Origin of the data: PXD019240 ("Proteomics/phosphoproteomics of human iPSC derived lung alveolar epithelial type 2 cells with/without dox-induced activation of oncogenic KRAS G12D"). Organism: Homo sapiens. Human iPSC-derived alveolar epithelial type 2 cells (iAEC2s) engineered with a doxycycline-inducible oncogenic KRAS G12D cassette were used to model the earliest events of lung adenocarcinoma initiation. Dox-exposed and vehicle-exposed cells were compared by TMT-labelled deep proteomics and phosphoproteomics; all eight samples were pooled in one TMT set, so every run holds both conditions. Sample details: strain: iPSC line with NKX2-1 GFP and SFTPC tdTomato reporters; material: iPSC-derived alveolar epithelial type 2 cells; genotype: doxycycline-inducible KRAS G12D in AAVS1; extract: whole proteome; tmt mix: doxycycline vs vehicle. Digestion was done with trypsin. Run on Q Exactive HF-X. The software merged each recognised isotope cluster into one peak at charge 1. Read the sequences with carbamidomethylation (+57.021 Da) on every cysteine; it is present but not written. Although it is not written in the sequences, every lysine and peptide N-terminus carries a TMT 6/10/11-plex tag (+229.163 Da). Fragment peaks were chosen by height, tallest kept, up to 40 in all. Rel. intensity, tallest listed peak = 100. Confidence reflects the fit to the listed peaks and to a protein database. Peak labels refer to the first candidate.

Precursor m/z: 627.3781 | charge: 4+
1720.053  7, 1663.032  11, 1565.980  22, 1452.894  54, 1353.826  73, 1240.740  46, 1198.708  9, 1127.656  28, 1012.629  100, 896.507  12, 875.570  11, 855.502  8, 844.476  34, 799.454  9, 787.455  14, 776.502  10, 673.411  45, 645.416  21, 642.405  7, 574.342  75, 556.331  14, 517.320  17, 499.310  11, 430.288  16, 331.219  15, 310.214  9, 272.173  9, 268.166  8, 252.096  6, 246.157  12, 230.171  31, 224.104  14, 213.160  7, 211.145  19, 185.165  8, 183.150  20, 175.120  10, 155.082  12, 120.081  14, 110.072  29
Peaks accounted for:
175.12	y_1
272.17	y_2
776.50	y_4
875.57	y_5
1012.63	y_6
1127.66	y_7
1240.74	y_8
1353.83	y_9
1452.89	y_10
1565.98	y_11
1663.03	y_12
1720.05	y_13
331.22	b_1
430.29	b_2
517.32	b_3
574.34	b_4
673.41	b_5
787.46	b_6
844.48	b_7
499.31	b_3-H2O
556.33	b_4-H2O
645.42	a_5
155.08	int. GP
183.15	int. PL-CO
185.17	int. LV-CO
211.15	int. PL
213.16	int. LV
268.17	int. GPL
310.21	int. PLV
110.07	imm(H)
120.08	imm(F)
230.17	tag ion
Call: TVSGVNGPLVILDHVKFPR (firm, 99%)
Modified residues: only the fixed ones
Mass error: -0.2 ppm
Explained intensity: 91%
Bonds covered: 17 of 18
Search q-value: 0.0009
Protein: V-type proton ATPase subunit B, brain isoform (ATP6V1B2, P21281)
Position in protein: 49-67
Taxon: Homo sapiens
Measured neutral mass: 2505.483 Da
Residues whose order the peaks leave open: K16-F17